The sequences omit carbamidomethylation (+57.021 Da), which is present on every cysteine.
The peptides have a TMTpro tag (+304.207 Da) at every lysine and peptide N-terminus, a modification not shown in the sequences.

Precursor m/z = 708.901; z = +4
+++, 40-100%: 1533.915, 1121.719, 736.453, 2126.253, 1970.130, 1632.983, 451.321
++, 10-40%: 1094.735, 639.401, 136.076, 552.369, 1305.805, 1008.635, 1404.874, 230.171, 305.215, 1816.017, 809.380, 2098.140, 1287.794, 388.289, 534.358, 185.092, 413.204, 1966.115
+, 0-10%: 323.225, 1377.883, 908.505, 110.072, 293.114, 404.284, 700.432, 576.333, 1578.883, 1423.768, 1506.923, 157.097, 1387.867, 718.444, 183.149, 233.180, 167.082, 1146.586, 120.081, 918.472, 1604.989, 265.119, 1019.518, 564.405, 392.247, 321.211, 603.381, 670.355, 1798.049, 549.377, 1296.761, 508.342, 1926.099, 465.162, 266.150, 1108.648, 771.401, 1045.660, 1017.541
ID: VGDKLPSVEVYEGDPSTK
Posterior probability: 99%
Alternative assignments: none found
Formula: C108[13C]21H209N23[15N]6O40 | Calculated mass: 2831.5738 Da | Matched intensity: 61% | Neutral mass: 2831.575 Da
Annotated peaks: 1533.915 b(9) | 1121.719 b(5) | 736.453 y(4) | 1632.983 b(10) | 451.321 y(1) | 639.401 y(3) | 136.076 imm. Y | 552.369 y(2) | 1305.805 b(7) | 1008.635 b(4) | 1404.874 b(8) | 305.215 tag ion | 1287.794 b(7)-H2O | 534.358 y(2)-H2O | 185.092 PS internal | 413.204 PSVE internal | 908.505 y(6) | 293.114 YE internal | 404.284 b(1) | 576.333 b(3) | 157.097 PS-CO internal | 718.444 y(4)-H2O | 167.082 PS-H2O internal | 1604.989 a(10) | 265.119 YE-CO internal | 465.162 YEGD internal

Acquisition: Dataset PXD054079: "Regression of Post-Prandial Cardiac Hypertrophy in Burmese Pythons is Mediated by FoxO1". The biological material was derived from Python bivittatus. Sample details: material: heart ventricle tissue; mixed: pooled feeding timepoints (TMT multiplex). Enzymatic digestion was performed using trypsin. The data come from Q Exactive HF-X. Where isotope peaks gave a fragment's charge, it was converted to its singly charged m/z.